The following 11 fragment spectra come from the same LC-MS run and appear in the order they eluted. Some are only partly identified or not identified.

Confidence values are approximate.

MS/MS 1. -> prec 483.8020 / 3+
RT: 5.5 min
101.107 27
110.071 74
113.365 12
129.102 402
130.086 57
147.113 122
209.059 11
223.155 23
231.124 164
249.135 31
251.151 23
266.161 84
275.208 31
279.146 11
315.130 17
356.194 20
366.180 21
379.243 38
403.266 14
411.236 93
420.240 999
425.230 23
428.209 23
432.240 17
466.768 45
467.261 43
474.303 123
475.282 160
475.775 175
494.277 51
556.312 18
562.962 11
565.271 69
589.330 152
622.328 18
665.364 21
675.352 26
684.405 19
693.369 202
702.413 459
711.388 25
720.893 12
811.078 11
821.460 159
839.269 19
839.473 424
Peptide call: none found
Seems to contain ions of: KHLDAGAKK/2 at m/z 484.29, with y1 147.113, b2 266.161, y2 275.208, b3 379.243, y4 403.266, y5 474.303, y6 589.330, b6 622.328, b7 693.369, y7 702.413, b8 821.460, y8 839.473

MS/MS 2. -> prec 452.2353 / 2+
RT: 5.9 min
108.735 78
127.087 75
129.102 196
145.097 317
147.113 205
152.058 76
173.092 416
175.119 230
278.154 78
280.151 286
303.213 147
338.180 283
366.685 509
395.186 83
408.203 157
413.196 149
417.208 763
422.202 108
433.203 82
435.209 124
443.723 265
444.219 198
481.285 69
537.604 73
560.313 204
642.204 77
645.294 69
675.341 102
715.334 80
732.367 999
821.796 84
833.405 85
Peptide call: ATGNQEKR (likely)
Fragment matches: y1 175.119, y2 303.213, y4 560.313, b2 173.092, y7-NH3 2+ 408.203, a2 145.097, parent-NH3 2+ 443.723

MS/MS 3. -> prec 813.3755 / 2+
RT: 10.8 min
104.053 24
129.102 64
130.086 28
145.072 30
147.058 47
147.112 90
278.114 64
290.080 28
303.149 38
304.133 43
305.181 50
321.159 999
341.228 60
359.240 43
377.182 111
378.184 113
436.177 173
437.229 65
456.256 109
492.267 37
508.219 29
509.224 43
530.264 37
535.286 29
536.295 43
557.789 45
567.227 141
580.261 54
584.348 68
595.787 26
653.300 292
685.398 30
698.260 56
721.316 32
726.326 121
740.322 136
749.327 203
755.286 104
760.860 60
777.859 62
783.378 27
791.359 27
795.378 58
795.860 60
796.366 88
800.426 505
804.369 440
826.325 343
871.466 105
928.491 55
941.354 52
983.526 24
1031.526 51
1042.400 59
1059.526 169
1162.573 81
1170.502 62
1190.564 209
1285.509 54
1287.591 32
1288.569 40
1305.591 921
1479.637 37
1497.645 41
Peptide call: none found

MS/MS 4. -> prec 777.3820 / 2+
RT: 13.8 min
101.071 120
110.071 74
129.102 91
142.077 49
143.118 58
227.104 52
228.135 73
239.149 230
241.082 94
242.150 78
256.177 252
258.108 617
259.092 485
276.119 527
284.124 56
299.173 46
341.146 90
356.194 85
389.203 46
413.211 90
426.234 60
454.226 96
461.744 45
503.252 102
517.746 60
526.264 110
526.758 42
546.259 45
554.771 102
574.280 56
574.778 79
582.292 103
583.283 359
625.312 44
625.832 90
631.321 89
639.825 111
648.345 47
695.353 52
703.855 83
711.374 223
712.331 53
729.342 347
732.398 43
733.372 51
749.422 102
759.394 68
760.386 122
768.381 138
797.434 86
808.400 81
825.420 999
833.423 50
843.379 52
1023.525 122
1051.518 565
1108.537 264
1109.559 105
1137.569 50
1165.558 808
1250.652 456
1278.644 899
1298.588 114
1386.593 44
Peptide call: unknown

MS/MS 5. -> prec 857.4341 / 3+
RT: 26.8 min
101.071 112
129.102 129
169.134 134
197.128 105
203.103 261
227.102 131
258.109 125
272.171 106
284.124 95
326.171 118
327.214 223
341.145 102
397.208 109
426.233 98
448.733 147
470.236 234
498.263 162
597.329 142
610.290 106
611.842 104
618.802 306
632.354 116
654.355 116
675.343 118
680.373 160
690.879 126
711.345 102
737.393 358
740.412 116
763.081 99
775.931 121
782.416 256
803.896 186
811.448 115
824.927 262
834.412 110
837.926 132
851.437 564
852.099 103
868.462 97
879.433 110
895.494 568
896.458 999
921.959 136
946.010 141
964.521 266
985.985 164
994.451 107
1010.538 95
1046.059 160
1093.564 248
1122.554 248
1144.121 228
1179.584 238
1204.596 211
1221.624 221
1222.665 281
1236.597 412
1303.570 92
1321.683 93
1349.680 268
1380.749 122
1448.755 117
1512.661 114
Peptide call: no reliable match

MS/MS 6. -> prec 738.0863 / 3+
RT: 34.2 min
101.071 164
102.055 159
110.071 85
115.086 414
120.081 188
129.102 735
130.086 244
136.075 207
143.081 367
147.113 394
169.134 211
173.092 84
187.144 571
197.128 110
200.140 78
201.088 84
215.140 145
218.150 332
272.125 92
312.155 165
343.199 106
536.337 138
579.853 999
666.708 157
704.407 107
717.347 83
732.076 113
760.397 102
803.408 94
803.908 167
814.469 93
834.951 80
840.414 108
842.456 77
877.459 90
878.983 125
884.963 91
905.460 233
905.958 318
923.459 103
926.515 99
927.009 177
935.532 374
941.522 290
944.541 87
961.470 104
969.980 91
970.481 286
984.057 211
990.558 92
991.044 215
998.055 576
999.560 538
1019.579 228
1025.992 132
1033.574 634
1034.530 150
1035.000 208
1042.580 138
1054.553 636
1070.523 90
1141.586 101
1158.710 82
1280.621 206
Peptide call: not identified

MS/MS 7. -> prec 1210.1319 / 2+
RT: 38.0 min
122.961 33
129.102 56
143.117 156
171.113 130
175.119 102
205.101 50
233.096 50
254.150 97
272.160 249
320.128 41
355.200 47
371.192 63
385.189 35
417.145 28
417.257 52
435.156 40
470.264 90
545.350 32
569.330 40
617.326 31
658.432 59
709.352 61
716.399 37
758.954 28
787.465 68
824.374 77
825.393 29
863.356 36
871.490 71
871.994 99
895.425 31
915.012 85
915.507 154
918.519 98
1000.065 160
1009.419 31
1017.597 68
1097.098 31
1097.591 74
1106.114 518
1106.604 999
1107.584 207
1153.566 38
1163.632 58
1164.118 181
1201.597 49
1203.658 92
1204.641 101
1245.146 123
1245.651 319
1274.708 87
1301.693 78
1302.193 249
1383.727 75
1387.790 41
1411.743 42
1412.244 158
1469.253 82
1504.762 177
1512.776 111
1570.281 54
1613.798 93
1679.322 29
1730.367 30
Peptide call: unknown
Seems to contain ions of: AVTMSDSNGYIYDPDGISPEKLAWVMELKNKR/3 at m/z 1209.94, with b2 171.113, y1 175.119, b3 272.160, y3 417.257, y4 545.350, y5 658.432, b9 863.356, y7 918.519, y10 1274.708, y11 1387.790

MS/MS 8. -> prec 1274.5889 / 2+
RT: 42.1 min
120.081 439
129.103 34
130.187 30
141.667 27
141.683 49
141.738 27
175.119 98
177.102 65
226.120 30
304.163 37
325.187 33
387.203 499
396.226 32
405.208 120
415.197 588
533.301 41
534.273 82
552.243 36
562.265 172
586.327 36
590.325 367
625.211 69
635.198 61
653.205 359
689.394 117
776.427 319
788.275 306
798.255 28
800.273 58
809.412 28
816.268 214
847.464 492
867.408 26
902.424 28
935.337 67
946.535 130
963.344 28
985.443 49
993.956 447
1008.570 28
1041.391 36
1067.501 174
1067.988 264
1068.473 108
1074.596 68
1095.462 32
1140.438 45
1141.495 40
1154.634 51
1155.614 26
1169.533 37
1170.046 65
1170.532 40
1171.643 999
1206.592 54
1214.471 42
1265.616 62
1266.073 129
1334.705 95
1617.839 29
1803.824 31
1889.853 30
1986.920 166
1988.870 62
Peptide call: no peptide assigned

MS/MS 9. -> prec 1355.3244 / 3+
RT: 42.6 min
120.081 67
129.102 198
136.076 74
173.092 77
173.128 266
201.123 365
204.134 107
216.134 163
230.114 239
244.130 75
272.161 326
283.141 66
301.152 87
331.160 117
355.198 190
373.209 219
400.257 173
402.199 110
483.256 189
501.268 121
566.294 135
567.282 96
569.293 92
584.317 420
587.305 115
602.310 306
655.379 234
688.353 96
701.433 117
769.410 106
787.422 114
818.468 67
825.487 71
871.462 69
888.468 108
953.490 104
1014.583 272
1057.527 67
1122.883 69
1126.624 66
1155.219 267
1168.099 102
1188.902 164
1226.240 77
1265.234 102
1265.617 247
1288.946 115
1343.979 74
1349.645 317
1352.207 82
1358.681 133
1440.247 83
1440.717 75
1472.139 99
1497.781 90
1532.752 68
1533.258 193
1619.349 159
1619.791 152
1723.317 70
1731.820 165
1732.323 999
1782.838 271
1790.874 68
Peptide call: none found

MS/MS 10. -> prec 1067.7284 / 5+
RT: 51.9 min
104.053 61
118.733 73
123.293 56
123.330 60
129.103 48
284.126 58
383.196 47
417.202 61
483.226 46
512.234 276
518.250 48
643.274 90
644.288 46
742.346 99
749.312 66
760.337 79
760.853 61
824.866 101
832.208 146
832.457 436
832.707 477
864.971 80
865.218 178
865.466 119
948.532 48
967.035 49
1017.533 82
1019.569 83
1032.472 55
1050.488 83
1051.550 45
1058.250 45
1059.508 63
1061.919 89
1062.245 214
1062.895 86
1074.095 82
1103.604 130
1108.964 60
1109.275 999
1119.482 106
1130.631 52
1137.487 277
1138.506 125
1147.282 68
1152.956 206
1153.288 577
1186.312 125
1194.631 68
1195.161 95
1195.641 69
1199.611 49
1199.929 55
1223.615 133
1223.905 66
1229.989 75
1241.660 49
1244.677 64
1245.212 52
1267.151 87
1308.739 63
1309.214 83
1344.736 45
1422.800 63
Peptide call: no peptide assigned

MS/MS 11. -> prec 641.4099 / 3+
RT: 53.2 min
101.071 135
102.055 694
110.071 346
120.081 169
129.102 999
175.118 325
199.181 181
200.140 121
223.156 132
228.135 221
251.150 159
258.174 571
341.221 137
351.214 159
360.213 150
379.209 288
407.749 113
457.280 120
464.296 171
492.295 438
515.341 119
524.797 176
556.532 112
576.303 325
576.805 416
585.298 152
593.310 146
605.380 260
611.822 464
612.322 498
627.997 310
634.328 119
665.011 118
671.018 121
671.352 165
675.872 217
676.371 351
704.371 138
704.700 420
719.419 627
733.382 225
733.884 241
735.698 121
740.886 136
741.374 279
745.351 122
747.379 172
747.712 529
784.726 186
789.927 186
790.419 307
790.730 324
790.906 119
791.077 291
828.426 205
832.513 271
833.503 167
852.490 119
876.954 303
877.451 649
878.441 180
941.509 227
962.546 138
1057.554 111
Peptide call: no confident match

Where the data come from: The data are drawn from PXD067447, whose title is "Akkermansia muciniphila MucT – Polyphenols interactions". The sample material stems from Akkermansia muciniphila ATCC BAA-835. Sample conditions: strain: MucT (ATCC BAA-835); material: cells; medium: basal medium; treatment: vehicle control; time: 12 h. Protease used: trypsin. Mass spectrometer Orbitrap Exploris 480, fragmentation HCD.